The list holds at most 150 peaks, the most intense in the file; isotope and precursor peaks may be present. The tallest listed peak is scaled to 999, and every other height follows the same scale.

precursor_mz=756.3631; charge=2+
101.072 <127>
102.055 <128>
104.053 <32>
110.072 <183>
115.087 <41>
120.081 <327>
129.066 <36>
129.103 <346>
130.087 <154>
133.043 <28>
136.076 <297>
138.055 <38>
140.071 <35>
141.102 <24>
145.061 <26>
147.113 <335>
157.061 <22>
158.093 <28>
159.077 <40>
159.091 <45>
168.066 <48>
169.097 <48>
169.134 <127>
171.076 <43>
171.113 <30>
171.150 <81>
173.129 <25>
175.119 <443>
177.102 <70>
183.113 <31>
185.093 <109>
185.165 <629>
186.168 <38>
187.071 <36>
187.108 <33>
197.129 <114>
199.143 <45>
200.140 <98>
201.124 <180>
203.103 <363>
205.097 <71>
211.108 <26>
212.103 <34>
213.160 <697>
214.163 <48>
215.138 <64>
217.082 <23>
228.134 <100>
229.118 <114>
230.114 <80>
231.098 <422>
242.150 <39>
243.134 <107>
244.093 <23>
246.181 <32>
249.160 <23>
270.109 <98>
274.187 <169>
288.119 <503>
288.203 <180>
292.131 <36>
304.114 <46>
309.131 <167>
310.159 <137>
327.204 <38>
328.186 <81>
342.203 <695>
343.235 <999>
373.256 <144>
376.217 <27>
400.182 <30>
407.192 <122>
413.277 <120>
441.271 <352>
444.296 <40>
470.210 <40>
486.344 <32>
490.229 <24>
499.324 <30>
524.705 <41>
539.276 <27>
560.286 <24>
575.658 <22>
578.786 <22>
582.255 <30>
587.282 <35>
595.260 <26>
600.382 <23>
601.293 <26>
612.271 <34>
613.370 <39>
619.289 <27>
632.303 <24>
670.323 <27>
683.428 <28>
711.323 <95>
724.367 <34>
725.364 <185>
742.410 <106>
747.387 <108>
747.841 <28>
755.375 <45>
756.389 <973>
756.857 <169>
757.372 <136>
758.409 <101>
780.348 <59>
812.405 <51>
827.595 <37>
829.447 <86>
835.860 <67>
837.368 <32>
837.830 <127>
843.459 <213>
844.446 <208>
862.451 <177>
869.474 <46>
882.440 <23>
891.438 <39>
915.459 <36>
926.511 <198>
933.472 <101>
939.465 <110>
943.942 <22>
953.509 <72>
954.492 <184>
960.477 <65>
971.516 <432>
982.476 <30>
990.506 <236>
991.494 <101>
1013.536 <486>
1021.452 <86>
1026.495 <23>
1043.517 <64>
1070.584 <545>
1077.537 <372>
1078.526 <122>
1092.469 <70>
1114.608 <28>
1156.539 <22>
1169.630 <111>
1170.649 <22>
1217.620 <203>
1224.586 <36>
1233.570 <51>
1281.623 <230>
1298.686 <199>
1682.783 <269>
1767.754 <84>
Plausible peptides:
  TEGFSGADM[+15.9949]NLVVR	99%
Formula: C63H102N18O23S
Monoisotopic mass: 1510.7086 Da
Protein match: Katanin p60 ATPase-containing subunit A1 (KATNA1, Q38CB9)
Precursor neutral mass: 1510.712 Da
Identified fragments: {"102.055": "E immonium", "104.053": "M immonium", "120.081": "F immonium", "158.093": "y1-NH3", "175.119": "y1", "203.103": "a2", "231.098": "b2", "244.093": "internal-GAD", "270.109": "b3-H2O", "274.187": "y2", "288.119": "b3", "292.131": "internal-GFS", "327.204": "internal-NLV", "373.256": "y3", "486.344": "y4", "539.276": "y10++", "600.382": "y5", "724.367": "prec-CH4SO++", "747.841": "prec-NH3++", "862.451": "y7", "926.511": "y9-CH4SO", "933.472": "y8", "990.506": "y9", "1013.536": "y10-CH4SO", "1077.537": "y10", "1217.620": "y12-CH4SO", "1281.623": "y12"}

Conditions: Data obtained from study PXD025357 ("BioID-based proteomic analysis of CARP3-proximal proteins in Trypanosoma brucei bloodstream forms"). Source organism: Trypanosoma brucei. Sample conditions: material: cells; time: bloodstream form. Digestion was done with trypsin. Analysis was carried out on Q Exactive. Peaks come from MaxQuant's processed lists, in which most multiply charged fragments are given as 1+.